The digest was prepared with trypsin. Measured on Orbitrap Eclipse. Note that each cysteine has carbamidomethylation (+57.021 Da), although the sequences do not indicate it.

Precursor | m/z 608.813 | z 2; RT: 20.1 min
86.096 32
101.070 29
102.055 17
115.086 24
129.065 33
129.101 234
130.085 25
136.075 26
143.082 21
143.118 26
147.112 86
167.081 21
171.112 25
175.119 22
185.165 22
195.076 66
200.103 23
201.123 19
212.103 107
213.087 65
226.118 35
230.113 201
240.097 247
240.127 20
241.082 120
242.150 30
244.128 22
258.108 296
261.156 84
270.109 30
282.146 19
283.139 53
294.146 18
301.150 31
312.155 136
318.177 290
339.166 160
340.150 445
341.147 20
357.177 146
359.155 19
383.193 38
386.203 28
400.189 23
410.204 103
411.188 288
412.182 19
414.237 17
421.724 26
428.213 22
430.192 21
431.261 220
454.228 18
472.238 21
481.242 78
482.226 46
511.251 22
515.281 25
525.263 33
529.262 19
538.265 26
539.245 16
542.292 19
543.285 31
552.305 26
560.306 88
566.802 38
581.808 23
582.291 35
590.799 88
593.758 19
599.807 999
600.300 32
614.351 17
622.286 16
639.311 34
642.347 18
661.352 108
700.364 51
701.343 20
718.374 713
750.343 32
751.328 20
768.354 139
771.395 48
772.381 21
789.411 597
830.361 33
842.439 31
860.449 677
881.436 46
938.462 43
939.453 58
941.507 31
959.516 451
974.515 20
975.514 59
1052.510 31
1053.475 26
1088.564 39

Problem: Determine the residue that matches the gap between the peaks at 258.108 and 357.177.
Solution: Observed difference: 99.069. Matching residue: valine (V). Residue mass: 99.068.

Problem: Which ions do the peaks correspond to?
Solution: 147.11 (y1+ +K), 261.16 (y2+ +N), 318.18 (y3+ +G), 431.26 (y4+ +I), 560.31 (y5+ +E), 661.35 (y6+ +T), 718.37 (y7+ +G), 789.41 (y8+ +A), 860.45 (y9+ +A), 959.52 (y10+ +V), 1088.56 (y11+ +E), 258.11 (b2+ +QE), 357.18 (b3+ +V), 428.21 (b4+ +A), 129.10 (y1-H2O+), 130.09 (y1-NH3+), 244.13 (y2-NH3+), 301.15 (y3-NH3+), 414.24 (y4-NH3+), 542.29 (y5-H2O+), 700.36 (y7-H2O+), 701.34 (y7-NH3+), 771.40 (y8-H2O+), 772.38 (y8-NH3+), 386.20 (y8-H2O++), 842.44 (y9-H2O+), 421.72 (y9-H2O++), 941.51 (y10-H2O+), 240.10 (b2-H2O+), 241.08 (b2-NH3+), 339.17 (b3-H2O+), 340.15 (b3-NH3+), 410.20 (b4-H2O+), 411.19 (b4-NH3+), 481.24 (b5-H2O+), 482.23 (b5-NH3+), 538.27 (b6-H2O+), 539.25 (b6-NH3+), 639.31 (b7-H2O+), 768.35 (b8-H2O+), 881.44 (b9-H2O+), 938.46 (b10-H2O+), 1052.51 (b11-H2O+), 101.07 (a1+), 230.11 (a2+), 599.81 (precursor-H2O++), 600.30 (precursor-NH3++), 115.09 (int AA-CO), 129.07 (int AG), 143.08 (int AA), 143.12 (int VA-CO), 171.11 (int VA), 200.10 (int AAG), 242.15 (int VAA), 359.16 (int AGTE), 86.10 (imm. L/I), 102.06 (imm. E)

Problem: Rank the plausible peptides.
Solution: QEVAAGTEIGNK
Posterior probability: 99%

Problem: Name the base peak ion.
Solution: The identity of the m/z 599.807 peak is precursor-H2O++: the whole peptide after loss of water.

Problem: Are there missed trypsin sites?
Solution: No.

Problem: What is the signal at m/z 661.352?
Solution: Peak at m/z 661.352, assigned y6+: the last 6 residues (TEIGNK), charge 1+.